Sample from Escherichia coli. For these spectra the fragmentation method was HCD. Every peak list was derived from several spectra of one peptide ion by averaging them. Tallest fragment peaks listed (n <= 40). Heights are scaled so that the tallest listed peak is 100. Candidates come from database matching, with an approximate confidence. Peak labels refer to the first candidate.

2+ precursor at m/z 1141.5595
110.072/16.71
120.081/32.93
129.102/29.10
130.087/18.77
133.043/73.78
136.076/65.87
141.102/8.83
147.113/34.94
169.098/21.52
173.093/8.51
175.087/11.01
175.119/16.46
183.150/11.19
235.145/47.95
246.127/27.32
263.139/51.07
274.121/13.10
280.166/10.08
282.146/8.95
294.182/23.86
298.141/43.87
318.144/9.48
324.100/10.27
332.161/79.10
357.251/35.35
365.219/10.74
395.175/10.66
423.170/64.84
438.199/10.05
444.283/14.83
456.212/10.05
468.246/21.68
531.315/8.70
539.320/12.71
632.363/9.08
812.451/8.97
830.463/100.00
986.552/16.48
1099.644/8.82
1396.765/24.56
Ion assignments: 147.11 -> y_1+ +K | 357.25 -> y_3+ +PL | 444.28 -> y_4+ +S | 531.32 -> y_5+ +S | 632.36 -> y_6+ +T | 830.46 -> y_8+ +PT | 986.55 -> y_10+ +GV | 1099.64 -> y_11+ +L | 1396.77 -> y_14+ +PAE | 129.10 -> y_1-H2O+ | 130.09 -> y_1-NH3+ | 812.45 -> y_8-H2O+ | 298.14 -> int(PAE) | 468.25 -> int(PAELG) | 136.08 -> imm. Y
Peptide: MEM[Oxidation]VYCLPAELGVPTTSSPLK (85%) or M[Oxidation]EMVYCLPAELGVPTTSSPLK (5%)
Molecular formula: C100H164N22O32S3
Protein match: Arginine repressor (argR, P0A6D0)
Location: 63-83
Order taken from the database: M1-L7, P8-E10, G12-V13, P14-T15, P19-L20